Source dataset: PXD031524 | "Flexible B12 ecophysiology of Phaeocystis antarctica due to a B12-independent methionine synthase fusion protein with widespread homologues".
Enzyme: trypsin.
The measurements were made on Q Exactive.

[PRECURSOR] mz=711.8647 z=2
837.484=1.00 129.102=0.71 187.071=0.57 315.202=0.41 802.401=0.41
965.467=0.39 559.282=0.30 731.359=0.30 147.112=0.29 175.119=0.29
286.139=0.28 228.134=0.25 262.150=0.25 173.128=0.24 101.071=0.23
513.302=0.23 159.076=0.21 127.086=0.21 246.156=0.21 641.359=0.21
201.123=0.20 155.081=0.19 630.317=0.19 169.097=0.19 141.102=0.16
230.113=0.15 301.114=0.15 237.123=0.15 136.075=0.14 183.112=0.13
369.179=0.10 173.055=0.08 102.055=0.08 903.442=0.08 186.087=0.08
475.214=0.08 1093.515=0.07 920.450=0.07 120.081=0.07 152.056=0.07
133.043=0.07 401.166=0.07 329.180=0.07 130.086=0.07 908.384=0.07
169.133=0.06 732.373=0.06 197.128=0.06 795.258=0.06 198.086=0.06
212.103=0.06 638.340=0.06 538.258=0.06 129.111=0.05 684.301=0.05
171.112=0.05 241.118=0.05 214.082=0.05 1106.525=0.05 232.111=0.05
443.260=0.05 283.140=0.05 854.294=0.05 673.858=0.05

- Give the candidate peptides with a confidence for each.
  LGDDGQPVGAPTPAK
Confidence: 0.99

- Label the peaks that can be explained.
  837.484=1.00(y9) 129.102=0.71(y1-H2O) 187.071=0.57(n/a) 315.202=0.41(y3) 802.401=0.41(n/a)
965.467=0.39(n/a) 559.282=0.30(n/a) 731.359=0.30(n/a) 147.112=0.29(y1) 175.119=0.29(n/a)
286.139=0.28(b3) 228.134=0.25(internal VGA) 262.150=0.25(n/a) 173.128=0.24(n/a) 101.071=0.23(immonium Q)
513.302=0.23(y5) 159.076=0.21(n/a) 127.086=0.21(n/a) 246.156=0.21(n/a) 641.359=0.21(y7)
201.123=0.20(y2-NH3) 155.081=0.19(n/a) 630.317=0.19(n/a) 169.097=0.19(n/a) 141.102=0.16(n/a)
230.113=0.15(n/a) 301.114=0.15(internal DGQ) 237.123=0.15(n/a) 136.075=0.14(n/a) 183.112=0.13(n/a)
369.179=0.10(n/a) 173.055=0.08(n/a) 102.055=0.08(n/a) 903.442=0.08(n/a) 186.087=0.08(n/a)
475.214=0.08(n/a) 1093.515=0.07(n/a) 920.450=0.07(n/a) 120.081=0.07(n/a) 152.056=0.07(n/a)
133.043=0.07(n/a) 401.166=0.07(b4) 329.180=0.07(n/a) 130.086=0.07(y1-NH3) 908.384=0.07(n/a)
169.133=0.06(n/a) 732.373=0.06(n/a) 197.128=0.06(n/a) 795.258=0.06(n/a) 198.086=0.06(n/a)
212.103=0.06(n/a) 638.340=0.06(n/a) 538.258=0.06(n/a) 129.111=0.05(n/a) 684.301=0.05(n/a)
171.112=0.05(b2) 241.118=0.05(n/a) 214.082=0.05(n/a) 1106.525=0.05(n/a) 232.111=0.05(n/a)
443.260=0.05(n/a) 283.140=0.05(internal GQP) 854.294=0.05(n/a) 673.858=0.05(n/a)

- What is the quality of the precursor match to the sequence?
  -0.1 ppm, based on a calculated m/z of 711.8648.